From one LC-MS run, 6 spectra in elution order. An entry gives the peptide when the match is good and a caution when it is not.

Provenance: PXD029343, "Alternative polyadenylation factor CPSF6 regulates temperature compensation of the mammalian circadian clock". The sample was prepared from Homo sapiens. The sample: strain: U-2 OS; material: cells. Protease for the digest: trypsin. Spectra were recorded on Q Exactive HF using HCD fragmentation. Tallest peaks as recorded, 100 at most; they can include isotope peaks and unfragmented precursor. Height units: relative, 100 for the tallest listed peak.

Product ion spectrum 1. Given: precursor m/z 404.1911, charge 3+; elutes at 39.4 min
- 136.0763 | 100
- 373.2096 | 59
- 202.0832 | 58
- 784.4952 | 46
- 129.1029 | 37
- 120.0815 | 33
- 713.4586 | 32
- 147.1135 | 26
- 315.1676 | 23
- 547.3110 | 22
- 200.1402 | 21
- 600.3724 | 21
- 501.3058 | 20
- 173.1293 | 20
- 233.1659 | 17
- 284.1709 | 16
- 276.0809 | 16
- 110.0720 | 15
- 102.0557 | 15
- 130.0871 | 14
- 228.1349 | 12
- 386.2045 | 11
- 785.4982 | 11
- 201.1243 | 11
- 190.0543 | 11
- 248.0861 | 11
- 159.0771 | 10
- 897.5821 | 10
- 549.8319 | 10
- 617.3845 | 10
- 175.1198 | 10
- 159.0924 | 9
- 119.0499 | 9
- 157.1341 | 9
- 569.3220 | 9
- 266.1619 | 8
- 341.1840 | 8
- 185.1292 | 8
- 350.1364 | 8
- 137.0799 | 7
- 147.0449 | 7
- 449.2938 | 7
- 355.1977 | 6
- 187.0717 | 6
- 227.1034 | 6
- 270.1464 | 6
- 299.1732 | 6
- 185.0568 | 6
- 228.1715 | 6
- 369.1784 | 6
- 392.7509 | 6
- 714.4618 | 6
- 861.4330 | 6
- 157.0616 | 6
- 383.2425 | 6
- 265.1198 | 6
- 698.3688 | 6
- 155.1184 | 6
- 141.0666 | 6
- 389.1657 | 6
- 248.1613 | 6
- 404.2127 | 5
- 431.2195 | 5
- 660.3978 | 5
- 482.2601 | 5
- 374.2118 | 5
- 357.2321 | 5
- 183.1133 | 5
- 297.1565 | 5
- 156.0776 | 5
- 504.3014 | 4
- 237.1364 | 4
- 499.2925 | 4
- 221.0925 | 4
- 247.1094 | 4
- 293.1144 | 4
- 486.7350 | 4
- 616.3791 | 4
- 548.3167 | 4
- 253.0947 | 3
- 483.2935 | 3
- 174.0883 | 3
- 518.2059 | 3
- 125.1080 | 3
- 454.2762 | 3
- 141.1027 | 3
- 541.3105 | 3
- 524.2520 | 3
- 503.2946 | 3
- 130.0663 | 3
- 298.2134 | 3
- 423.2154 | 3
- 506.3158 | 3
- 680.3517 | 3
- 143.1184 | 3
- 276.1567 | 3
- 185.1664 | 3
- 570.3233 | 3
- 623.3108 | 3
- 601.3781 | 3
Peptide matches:
- YGEYEWVHK, 0.99
Assigned peaks: 147.1135: y1 +K, 284.1709: y2 +H, 383.2425: y3 +V, 569.3220: y4 +W, 698.3688: y5 +E, 861.4330: y6 +Y, 431.2195: y6^2, 524.2520: y8^2 +GE, 221.0925: b2 +YG, 350.1364: b3 +E, 129.1029: y1-H2O, 130.0871: y1-NH3, 266.1619: y2-H2O, 680.3517: y5-H2O, 486.7350: y7-H2O^2, 423.2154: internal-WVH, 102.0557: imm. E, 110.0720: imm. H, 136.0763: imm. Y, 159.0924: imm. W, 137.0799: imm. Y+i, 570.3233: y4+i

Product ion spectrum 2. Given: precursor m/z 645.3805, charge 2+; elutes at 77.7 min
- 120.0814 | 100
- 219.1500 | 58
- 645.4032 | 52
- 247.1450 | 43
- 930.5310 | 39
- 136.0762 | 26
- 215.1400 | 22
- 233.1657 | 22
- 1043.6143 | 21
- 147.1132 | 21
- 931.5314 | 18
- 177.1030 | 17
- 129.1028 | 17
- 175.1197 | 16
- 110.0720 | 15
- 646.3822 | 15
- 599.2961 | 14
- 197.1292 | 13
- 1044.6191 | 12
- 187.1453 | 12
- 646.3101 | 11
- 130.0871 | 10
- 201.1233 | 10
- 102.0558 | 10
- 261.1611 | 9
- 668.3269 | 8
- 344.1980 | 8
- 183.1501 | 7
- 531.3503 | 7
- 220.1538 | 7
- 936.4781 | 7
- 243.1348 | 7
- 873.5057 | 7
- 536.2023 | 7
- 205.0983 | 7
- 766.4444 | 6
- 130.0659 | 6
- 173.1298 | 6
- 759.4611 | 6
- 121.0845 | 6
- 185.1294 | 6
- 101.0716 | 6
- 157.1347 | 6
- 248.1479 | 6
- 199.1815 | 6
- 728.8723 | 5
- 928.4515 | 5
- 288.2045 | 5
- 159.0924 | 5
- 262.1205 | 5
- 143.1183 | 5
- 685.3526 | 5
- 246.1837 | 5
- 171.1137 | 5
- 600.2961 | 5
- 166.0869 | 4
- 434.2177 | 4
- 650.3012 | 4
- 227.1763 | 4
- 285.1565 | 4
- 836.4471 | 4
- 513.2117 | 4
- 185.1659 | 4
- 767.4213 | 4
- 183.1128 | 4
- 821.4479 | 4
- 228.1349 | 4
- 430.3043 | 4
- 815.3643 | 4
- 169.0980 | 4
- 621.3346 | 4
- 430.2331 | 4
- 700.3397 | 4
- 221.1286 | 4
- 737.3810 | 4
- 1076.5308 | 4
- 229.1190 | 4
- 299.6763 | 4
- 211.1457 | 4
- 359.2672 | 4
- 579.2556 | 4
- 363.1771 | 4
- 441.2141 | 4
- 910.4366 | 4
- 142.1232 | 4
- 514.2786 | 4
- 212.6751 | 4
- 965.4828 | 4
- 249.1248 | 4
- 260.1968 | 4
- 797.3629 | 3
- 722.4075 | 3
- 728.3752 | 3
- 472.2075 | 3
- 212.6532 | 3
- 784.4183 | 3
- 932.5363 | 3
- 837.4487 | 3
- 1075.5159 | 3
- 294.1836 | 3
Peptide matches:
- VFIGNLN[Deamidated]TALVK, 0.95
Assigned peaks: 147.1132: y1 +K, 246.1837: y2 +V, 359.2672: y3 +L, 430.3043: y4 +A, 531.3503: y5 +T, 759.4611: y7 +LN[Deamidated], 873.5057: y8 +N, 930.5310: y9 +G, 1043.6143: y10 +I, 247.1450: b2 +VF, 129.1028: y1-H2O, 130.0871: y1-NH3, 219.1500: a2, 285.1565: internal-IGN, 120.0814: imm. F, 121.0845: imm. F+i, 220.1538: a2+i, 248.1479: b2+i, 931.5314: y9+i, 932.5363: y9+2i, 1044.6191: y10+i

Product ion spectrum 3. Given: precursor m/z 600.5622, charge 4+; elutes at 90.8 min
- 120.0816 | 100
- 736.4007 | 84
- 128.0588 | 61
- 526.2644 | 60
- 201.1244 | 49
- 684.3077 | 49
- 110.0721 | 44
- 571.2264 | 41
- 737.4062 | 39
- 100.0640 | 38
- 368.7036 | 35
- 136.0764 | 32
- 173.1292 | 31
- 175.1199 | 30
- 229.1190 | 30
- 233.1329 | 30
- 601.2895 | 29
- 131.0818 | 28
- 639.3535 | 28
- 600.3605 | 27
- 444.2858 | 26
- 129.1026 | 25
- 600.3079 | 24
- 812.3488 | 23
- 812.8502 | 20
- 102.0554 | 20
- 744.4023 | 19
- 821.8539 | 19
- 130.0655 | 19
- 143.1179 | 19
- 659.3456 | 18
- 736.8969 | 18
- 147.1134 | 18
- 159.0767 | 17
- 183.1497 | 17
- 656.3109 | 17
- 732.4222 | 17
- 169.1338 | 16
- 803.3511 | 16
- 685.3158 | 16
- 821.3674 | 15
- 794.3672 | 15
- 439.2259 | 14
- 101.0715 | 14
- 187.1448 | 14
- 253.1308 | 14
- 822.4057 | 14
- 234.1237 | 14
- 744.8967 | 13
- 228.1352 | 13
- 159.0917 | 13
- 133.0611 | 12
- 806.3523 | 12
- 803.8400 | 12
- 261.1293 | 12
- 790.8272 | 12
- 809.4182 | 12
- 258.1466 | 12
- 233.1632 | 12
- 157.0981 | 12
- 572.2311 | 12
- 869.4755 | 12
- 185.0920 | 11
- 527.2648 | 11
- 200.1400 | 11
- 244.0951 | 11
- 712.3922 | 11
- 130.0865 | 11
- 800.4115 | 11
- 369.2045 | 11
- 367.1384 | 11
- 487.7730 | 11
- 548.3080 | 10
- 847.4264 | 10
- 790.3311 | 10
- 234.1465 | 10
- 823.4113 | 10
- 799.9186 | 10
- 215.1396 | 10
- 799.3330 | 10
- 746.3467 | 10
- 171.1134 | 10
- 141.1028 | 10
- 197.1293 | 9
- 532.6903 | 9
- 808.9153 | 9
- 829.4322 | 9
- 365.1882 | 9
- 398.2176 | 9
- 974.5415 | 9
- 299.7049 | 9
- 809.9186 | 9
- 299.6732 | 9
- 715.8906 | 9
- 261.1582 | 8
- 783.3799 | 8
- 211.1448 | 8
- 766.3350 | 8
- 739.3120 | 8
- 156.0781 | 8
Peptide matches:
- HDNFGIVEGLM[Oxidation]TTVHAITATQK, 0.99
Assigned peaks: 147.1134: y1 +K, 548.3080: y5, 732.4222: y7 +AI, 869.4755: y8 +H, 659.3456: y12^2, 715.8906: y13^2 +L, 744.4023: y14^2 +G, 808.9153: y15^2 +E, 367.1384: b3 +HDN, 571.2264: b5 +FG, 684.3077: b6 +I, 783.3799: b7 +V, 129.1026: y1-H2O, 130.0865: y1-NH3, 258.1466: y2-NH3, 799.9186: y15-H2O^2, 800.4115: y15-NH3^2, 101.0715: imm. Q, 102.0554: imm. E, 110.0721: imm. H, 120.0816: imm. F, 572.2311: b5+i, 685.3158: b6+i, 809.4182: y15^2+i, 809.9186: y15^2+2i

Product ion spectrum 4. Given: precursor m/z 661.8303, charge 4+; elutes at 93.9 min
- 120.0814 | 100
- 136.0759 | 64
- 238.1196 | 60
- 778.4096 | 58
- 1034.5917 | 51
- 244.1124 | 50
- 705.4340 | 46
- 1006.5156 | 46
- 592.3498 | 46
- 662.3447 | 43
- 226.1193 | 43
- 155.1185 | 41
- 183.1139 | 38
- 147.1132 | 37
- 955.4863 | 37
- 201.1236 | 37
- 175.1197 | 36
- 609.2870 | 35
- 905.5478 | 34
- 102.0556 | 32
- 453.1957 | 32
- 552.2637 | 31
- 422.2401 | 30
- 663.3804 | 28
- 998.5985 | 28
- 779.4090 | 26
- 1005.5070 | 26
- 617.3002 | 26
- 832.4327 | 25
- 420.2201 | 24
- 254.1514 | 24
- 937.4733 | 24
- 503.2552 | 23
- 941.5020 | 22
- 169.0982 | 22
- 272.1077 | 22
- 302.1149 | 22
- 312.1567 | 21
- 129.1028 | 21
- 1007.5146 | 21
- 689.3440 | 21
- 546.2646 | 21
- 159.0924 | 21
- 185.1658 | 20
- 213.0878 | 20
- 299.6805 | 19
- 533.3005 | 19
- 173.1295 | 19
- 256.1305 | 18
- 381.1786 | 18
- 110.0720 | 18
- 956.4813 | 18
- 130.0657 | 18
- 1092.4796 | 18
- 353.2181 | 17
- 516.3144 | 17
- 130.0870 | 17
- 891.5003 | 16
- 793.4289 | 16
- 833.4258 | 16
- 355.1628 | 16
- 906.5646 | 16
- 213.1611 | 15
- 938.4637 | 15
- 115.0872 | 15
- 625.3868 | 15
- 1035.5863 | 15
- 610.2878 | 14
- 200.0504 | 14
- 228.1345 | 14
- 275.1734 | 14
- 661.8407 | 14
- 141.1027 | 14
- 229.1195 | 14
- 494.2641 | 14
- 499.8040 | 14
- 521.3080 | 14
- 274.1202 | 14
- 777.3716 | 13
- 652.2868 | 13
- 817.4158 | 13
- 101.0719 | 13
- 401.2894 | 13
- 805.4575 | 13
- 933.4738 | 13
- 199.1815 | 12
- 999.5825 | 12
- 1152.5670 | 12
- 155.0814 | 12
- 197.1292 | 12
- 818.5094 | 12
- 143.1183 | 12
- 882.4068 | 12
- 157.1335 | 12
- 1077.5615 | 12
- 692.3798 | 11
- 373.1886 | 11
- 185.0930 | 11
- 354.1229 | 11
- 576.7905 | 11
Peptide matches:
- GHN[Deamidated]GWVTQIATTPQFPDM[Oxidation]ILSASR, 0.80
Assigned peaks: 175.1197: y1 +R, 420.2201: y4 +SAS, 533.3005: y5 +L, 793.4289: y7 +M[Oxidation]I, 1005.5070: y9 +PD, 503.2552: y9^2, 1152.5670: y10 +F, 576.7905: y10^2, 689.3440: y12^2 +PQ, 652.2868: b6, 941.5020: y9-CH4SO, 937.4733: y17-H2O^2, 101.0719: imm. Q, 110.0720: imm. H, 120.0814: imm. F, 159.0924: imm. W

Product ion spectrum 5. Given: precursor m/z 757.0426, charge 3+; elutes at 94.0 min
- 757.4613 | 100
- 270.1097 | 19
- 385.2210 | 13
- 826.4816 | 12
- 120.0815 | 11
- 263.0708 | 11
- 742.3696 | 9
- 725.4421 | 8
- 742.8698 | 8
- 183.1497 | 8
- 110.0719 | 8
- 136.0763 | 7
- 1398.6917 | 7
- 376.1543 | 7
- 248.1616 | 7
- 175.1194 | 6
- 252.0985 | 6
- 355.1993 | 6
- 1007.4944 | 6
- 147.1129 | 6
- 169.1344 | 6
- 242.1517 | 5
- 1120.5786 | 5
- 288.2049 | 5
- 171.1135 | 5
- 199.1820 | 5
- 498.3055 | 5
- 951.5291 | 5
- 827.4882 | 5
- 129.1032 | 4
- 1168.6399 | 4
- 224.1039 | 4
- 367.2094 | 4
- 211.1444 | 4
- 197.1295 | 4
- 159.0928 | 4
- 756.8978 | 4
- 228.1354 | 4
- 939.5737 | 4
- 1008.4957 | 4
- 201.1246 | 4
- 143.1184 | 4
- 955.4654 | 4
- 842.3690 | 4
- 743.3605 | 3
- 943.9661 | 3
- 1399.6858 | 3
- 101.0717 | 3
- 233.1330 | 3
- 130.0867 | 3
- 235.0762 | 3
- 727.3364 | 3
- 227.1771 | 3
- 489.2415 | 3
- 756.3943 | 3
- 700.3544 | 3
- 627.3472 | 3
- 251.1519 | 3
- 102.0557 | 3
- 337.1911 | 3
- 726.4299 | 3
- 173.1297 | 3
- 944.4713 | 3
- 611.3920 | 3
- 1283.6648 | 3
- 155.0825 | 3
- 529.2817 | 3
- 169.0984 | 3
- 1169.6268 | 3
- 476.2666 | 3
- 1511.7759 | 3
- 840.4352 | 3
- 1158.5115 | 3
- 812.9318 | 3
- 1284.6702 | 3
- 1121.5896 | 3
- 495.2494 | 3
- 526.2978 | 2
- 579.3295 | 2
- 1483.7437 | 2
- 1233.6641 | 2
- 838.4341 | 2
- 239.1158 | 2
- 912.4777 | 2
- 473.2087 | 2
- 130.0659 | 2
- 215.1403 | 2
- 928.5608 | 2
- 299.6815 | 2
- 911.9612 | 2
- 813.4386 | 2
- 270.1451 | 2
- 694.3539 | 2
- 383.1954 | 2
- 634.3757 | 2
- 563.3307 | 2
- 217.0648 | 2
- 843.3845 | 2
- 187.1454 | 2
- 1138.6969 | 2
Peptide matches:
- DGPLN[Deamidated]M[Oxidation]ILDDGGDLTNLIHTK, 0.99
Assigned peaks: 147.1129: y1 +K, 248.1616: y2 +T, 385.2210: y3 +H, 498.3055: y4 +I, 611.3920: y5 +L, 725.4421: y6 +N, 826.4816: y7 +T, 939.5737: y8 +L, 1168.6399: y11 +GGD, 1283.6648: y12 +D, 1398.6917: y13 +D, 1511.7759: y14 +L, 812.9318: y15^2 +I, 943.9661: y17^2 +N[Deamidated]M[Oxidation], 270.1097: b3 +DGP, 383.1954: b4 +L, 1158.5115: b11, 129.1032: y1-H2O, 130.0867: y1-NH3, 367.2094: y3-H2O, 911.9612: y17-CH4SO^2, 252.0985: b3-H2O, 355.1993: a4, 376.1543: internal-LN[Deamidated]M[Oxidation], 473.2087: internal-PLN[Deamidated]M[Oxidation], 489.2415: internal-LN[Deamidated]M[Oxidation]I, 110.0719: imm. H, 813.4386: y15^2+i, 827.4882: y7+i, 944.4713: y17^2+i, 1284.6702: y12+i, 1399.6858: y13+i

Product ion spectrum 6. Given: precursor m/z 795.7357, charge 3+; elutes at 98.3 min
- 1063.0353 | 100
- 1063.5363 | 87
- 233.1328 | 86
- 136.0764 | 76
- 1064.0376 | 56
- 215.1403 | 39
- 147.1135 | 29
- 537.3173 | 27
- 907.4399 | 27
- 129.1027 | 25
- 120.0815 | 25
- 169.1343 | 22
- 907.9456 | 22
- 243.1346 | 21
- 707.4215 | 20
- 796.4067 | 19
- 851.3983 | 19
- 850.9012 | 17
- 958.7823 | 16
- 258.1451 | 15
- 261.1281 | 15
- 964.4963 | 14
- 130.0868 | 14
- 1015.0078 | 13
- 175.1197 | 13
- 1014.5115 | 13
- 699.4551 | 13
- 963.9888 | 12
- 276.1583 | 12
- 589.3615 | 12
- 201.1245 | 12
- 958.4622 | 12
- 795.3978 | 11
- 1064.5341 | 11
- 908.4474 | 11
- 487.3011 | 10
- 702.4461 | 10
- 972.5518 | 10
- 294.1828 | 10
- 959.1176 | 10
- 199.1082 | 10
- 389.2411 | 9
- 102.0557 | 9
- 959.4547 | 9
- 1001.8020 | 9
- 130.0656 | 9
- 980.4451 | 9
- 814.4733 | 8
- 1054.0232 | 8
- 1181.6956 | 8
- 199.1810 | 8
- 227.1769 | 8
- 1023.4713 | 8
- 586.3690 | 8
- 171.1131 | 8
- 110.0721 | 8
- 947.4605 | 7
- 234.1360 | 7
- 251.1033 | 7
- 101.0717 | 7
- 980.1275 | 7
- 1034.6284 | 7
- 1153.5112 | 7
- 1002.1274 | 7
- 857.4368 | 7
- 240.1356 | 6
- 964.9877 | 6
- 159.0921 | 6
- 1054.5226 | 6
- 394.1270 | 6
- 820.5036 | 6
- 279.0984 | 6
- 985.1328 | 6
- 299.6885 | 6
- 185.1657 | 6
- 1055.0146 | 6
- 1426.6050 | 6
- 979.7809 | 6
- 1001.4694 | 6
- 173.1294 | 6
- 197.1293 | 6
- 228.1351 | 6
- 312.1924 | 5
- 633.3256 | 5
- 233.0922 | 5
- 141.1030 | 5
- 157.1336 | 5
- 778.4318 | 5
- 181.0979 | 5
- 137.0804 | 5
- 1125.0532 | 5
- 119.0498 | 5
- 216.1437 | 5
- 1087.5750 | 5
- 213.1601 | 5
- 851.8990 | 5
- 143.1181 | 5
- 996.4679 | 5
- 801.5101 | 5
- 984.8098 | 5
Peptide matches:
- M[Oxidation]LPTIIADNAGYDSADLVAQLR with a sodium ion in place of a proton (+21.982 Da); the site is not settled, 0.90
Assigned peaks: 175.1197: y1 +R, 487.3011: y4 +AQL, 586.3690: y5 +V, 699.4551: y6 +L, 972.5518: y9 +SAD, 1087.5750: y10 +D, 850.9012: y16^2, 907.4399: y17^2 +I, 963.9888: y18^2 +I, 1014.5115: y19^2 +T, 1063.0353: y20^2 +P, 261.1281: b2 +M[Oxidation]L, 1054.0232: y20-H2O^2, 197.1293: b2-CH4SO, 294.1828: b3-CH4SO, 233.1328: a2, 312.1924: internal-LPT, 633.3256: internal-PTIIAD[Cation:Na], 101.0717: imm. Q, 136.0764: imm. Y, 137.0804: imm. Y+i, 234.1360: a2+i, 851.3983: y16^2+i, 851.8990: y16^2+2i, 907.9456: y17^2+i, 908.4474: y17^2+2i, 964.4963: y18^2+i, 1015.0078: y19^2+i, 1054.5226: y20-H2O^2+i, 1063.5363: y20^2+i, 1064.0376: y20^2+2i, 1064.5341: y20^2+3i